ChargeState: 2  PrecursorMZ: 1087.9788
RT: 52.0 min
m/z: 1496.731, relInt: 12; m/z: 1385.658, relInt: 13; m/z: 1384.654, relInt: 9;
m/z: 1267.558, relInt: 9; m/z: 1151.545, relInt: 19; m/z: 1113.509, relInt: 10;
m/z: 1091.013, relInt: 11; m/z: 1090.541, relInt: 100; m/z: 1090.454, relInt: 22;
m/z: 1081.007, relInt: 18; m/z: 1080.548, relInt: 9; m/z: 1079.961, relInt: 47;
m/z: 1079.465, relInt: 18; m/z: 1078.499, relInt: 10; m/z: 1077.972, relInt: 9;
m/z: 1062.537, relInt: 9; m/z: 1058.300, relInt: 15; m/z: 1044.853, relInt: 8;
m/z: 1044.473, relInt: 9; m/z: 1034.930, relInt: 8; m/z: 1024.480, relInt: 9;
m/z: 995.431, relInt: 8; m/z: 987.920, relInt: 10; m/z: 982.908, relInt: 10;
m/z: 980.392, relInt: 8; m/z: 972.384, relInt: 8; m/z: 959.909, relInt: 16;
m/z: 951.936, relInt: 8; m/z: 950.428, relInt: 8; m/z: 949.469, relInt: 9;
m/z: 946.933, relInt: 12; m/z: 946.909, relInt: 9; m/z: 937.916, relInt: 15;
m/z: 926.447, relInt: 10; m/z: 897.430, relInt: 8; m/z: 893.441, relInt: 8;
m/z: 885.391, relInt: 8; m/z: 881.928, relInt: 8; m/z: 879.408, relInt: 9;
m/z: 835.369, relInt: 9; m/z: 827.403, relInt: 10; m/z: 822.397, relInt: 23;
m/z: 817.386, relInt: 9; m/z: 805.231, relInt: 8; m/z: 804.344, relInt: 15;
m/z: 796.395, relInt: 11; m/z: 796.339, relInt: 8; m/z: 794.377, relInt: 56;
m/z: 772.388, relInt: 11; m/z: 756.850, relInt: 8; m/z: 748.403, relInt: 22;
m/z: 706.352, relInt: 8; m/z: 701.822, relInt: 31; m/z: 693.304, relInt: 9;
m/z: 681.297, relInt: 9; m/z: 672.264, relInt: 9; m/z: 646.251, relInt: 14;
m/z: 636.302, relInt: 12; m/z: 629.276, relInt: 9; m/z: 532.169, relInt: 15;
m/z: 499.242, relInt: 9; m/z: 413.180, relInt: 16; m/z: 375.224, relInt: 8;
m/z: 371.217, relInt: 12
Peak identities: 748.403 = y6, 949.469 = y8 +NS, 1151.545 = y10 +SD, 701.822 = y12²⁺ +HN, 822.397 = y14²⁺ +LQ, 532.169 = b4, 693.304 = y12-NH3²⁺, 756.850 = y13-H2O²⁺, 1079.465 = prec-NH3²⁺
Match: WDDDLQHNSDNSMETLVR - 0.90
Modifications: none
Formula: C89H135N27O35S
Monoisotopic mass: 2173.9335 Da
Error: +4.4 ppm
Intensity explained: 17%
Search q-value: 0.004
Neutral mass: 2173.943 Da
Order not fixed by the main ion series: W1-D4, L5-Q6, H7-N8, S9-D10, N11-S12, M13-R18

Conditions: Sampled organism(s): Adineta vaga. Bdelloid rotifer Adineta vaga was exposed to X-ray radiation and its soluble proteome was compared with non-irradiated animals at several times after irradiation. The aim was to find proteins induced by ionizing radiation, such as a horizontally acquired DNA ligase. Digestion enzyme: trypsin. Acquisition was done on timsTOF Pro.